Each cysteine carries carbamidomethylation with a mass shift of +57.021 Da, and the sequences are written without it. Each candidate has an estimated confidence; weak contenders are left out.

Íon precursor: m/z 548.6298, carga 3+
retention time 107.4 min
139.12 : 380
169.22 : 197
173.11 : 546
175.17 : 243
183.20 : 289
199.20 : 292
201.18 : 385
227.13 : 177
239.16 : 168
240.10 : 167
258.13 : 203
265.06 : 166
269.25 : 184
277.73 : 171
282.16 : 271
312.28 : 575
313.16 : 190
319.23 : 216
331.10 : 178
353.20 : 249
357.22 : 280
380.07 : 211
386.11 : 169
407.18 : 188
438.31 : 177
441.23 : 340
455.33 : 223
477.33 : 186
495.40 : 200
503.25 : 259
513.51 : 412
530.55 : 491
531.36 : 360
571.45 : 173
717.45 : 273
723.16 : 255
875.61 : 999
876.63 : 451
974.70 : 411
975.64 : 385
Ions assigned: y1 +R 175.17 | y2 +H 312.28 | y3 +E 441.23 | y4^2+ +I 277.73 | y5 +Y 717.45 | y7 +SA 875.61 | y7^2+ 438.31 | y8 +V 974.70 | b2 +VT 201.18 | b2-18 183.20 | b3-18 282.16 | b9-18^2+ 455.33 | a2 173.11 | y7 isotope 876.63
Best hit: VTVEQLVSAYIEHR (99%)
Mods: none
Molecular formula: C73H118N20O23
Monoisotopic mass: 1642.8679 Da
Mass error: -0.2 ppm
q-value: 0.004
From protein: Integrase, putative (DR_0513, Q9RX02)
Location: 75-88
Taxon: Deinococcus radiodurans

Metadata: The proteins underwent trypsin digestion. Fragmentation was done with HCD. Fragments were measured at unit resolution, so match them within 0.5 m/z.